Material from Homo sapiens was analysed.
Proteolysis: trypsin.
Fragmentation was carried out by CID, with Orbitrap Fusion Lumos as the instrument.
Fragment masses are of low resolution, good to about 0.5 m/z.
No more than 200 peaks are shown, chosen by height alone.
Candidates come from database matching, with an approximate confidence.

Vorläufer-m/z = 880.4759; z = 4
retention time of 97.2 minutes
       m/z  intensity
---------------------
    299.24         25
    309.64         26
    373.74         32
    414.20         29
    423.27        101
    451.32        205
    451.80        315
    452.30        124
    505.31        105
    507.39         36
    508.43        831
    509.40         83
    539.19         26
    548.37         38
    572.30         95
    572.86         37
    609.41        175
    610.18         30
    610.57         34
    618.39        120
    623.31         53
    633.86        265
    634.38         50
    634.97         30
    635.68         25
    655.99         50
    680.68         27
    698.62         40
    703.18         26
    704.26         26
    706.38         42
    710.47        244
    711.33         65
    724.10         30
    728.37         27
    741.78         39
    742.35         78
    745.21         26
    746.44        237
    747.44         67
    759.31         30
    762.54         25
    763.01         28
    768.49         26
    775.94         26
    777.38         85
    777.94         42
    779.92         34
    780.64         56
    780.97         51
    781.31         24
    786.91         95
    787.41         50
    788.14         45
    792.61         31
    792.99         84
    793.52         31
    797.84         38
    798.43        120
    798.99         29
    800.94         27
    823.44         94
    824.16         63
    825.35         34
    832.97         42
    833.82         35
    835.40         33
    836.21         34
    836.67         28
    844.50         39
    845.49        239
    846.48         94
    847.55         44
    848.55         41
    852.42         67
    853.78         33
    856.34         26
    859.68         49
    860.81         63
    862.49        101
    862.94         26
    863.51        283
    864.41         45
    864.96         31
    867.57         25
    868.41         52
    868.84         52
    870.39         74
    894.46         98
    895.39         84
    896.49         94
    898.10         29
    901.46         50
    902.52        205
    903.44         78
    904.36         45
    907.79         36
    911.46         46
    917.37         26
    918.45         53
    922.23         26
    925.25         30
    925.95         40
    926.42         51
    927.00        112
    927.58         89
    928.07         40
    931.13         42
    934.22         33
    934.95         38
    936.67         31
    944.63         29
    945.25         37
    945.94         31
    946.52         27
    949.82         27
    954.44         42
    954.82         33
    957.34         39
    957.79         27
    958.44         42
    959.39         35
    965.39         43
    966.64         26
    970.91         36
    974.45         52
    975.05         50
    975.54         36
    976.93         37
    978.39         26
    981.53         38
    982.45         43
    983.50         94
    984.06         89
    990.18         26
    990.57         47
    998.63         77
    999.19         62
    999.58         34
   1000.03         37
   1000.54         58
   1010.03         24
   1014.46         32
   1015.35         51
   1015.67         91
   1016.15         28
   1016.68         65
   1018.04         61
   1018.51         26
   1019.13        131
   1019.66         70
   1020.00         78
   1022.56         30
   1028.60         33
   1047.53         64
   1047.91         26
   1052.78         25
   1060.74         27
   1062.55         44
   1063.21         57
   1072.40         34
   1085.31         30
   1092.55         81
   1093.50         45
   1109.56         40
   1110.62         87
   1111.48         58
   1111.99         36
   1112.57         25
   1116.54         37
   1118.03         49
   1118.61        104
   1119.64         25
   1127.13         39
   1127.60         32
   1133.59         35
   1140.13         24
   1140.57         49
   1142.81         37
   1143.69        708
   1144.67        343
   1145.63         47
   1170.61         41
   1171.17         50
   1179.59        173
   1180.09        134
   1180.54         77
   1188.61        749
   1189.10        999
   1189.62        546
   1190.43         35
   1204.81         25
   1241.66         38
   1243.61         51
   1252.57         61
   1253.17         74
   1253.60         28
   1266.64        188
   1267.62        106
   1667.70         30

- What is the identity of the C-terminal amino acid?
  Residue: lysine (K).

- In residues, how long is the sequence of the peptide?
  The peptide has 27 residues.

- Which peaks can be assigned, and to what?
  451.32 = y1 +K(tmtpro); 508.43 = y2 +G; 609.41 = y3 +T; 710.47 = y4 +T; 896.49 = y5 +W; 1266.64 = y8 +PSW; 633.86 = y8++; 777.38 = y11++ +ASE; 1189.10 = y19++; 505.31 = b2 +(tmtpro)-AE; 618.39 = b3 +I; 746.44 = b4 +Q; 845.49 = b5 +V; 423.27 = b5++; 902.52 = b6 +G; 451.80 = b6++; 1015.67 = b7 +L; 1143.69 = b8 +Q; 927.00 = b15++; 983.50 = b16++ +L; 1179.59 = y19-H2O++; 1019.13 = y15++ or b17++; 509.40 = y2 M+1; 711.33 = y4 M+1; 747.44 = b4 M+1; 846.48 = b5 M+1; 903.44 = b6 M+1; 1144.67 = b8 M+1; 1267.62 = y8 M+1

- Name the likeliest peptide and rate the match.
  {"(tmtpro)-AEIQVGLQPGQGEQLLASEPSWWTTGK(tmtpro)": 0.99}